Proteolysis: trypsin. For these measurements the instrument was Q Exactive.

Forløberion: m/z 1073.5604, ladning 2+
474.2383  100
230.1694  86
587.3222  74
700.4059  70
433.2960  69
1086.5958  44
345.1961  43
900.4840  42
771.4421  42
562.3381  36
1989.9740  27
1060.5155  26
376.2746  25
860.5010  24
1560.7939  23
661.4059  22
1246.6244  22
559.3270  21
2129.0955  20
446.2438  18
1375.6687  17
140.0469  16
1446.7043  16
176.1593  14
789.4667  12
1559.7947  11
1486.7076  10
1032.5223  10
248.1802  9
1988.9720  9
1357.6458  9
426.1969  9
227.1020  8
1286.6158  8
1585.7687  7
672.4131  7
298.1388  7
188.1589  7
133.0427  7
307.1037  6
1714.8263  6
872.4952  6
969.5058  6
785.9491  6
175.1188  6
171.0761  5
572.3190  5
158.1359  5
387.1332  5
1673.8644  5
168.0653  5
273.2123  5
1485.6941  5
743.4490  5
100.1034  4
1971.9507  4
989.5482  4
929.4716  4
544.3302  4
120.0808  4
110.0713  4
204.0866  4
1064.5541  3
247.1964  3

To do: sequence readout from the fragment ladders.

Charge 2+ and m/z 1073.5604 put the neutral mass of the precursor at 2145.106 Da.

In the y series, reading runs from the C-terminus and begins at water plus a proton (19.018):
y1 376.2746: +357.2568 = K(+229.16)
y2 433.2960: +57.0214 = G
y3 562.3381: +129.0421 = E
y4 661.4059: +99.0678 = V
y5 789.4667: +128.0608 = Q
y6 860.5010: +71.0343 = A
y7 989.5482: +129.0472 = E
y8 1086.5958: +97.0476 = P
y9 1246.6244: +160.0286 = C(+57.02)
y10 1375.6687: +129.0443 = E
y11 1446.7043: +71.0356 = A
y12 1559.7947: +113.0904 = L/I
Taking the last y ion from MH+ leaves 586.32 = an unresolved gap

b series read N-terminus first; origin at a proton (1.007):
b1 345.1961: +344.1888 = D with the terminal +229.16
b2 474.2383: +129.0422 = E
b3 587.3222: +113.0839 = L/I
b4 700.4059: +113.0837 = L/I
b5 771.4421: +71.0362 = A
b6 900.4840: +129.0419 = E
b7 1060.5155: +160.0315 = C(+57.02)
b9 1286.6158: +226.1003 = tentatively E + P, order unknown
b10 1357.6458: +71.0300 = A
b11 1485.6941: +128.0483 = Q

The spectrum is assigned to (tmt)-DEILAEC(cam)PEAQVEGK(tmt), calculated mass 2145.103 Da. Telling L from I takes more than these masses.

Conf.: 99%
Ions assigned: 376.2746 is y1, 433.2960 is y2, 562.3381 is y3, 661.4059 is y4, 789.4667 is y5, 860.5010 is y6, 989.5482 is y7, 1086.5958 is y8, 1246.6244 is y9, 1375.6687 is y10, 1446.7043 is y11, 1559.7947 is y12, 345.1961 is b1, 474.2383 is b2, 587.3222 is b3, 700.4059 is b4, 771.4421 is b5, 900.4840 is b6, 1060.5155 is b7, 1286.6158 is b9, 1357.6458 is b10, 1485.6941 is b11, 544.3302 is y3-H2O, 446.2438 is a2, 559.3270 is a3, 672.4131 is a4, 743.4490 is a5, 872.4952 is a6, 1032.5223 is a7, 1064.5541 is precursor-H2O^2+, 227.1020 is int(PE), 298.1388 is int(PEA), 387.1332 is int(EC(cam)P), 426.1969 is int(PEAQ), 133.0427 is immonium C(cam), 230.1694 is intact tag